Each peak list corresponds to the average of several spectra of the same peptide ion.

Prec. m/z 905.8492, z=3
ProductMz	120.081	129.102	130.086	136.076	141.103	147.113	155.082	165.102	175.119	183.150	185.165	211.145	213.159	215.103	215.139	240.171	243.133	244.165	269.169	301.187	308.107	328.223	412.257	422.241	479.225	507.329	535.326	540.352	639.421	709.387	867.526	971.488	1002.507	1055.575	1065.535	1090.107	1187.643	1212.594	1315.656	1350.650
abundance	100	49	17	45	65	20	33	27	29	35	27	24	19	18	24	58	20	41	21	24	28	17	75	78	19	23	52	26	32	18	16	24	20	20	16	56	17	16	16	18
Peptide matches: {"A[Trimethyl]GVPGIPPNSTLVFDVELLDVKPAPK": "90%"}
Mods: trimethylation on A1 | Molecular formula: C127H207N29O36 | Intensity explained: 40% | Backbone bonds with an ion: 7 of 25 | Order taken from the database: A1-I6, P7-L18, L19-D20, P23-A24
Peaks accounted for: [(147.113, "y1 +K"), (244.165, "y2 +P"), (412.257, "y4 +PA"), (540.352, "y5 +K"), (639.421, "y6 +V"), (867.526, "y8 +LD"), (1090.107, "y20^2"), (129.102, "y1-H2O"), (130.086, "y1-NH3"), (422.241, "IPPN internal"), (120.081, "imm F")]

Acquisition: The biological material was derived from Escherichia coli. Fragmentation = HCD.